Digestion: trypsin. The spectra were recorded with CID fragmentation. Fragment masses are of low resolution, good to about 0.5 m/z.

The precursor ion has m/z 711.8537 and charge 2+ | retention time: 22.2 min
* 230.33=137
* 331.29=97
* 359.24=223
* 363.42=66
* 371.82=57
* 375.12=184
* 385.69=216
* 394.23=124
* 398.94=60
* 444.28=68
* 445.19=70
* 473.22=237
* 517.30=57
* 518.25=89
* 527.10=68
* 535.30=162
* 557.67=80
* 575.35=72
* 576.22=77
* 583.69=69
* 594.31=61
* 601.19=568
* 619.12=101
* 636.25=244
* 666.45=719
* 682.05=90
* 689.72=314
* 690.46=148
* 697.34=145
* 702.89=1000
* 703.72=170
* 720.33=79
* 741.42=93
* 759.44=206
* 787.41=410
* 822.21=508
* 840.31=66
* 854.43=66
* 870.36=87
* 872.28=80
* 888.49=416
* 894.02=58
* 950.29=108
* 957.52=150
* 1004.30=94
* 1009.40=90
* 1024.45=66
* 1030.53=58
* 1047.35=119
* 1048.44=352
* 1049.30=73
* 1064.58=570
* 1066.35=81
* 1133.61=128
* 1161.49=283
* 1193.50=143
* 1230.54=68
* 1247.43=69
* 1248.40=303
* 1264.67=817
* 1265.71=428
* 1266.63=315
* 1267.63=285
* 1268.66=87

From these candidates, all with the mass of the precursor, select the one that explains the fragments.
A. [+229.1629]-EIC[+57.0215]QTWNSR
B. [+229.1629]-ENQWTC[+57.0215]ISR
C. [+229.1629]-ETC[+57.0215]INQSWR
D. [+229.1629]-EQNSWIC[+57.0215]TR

B = [+229.1629]-ENQWTC[+57.0215]ISR.

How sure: 99%
Peak labels:
331.29: a1
359.24: b1
375.12: y3
445.19: a2
473.22: b2
517.30: y4-H2O
518.25: y4-NH3
535.30: y4
601.19: b3
636.25: y5
702.89: prec-H2O++
787.41: b4
822.21: y6
870.36: b5-H2O
888.49: b5
950.29: y7
1030.53: b6-H2O
1047.35: y8-NH3
1048.44: b6
1049.30: b6 isotope
1064.58: y8
1161.49: b7
1230.54: b8-H2O
1248.40: b8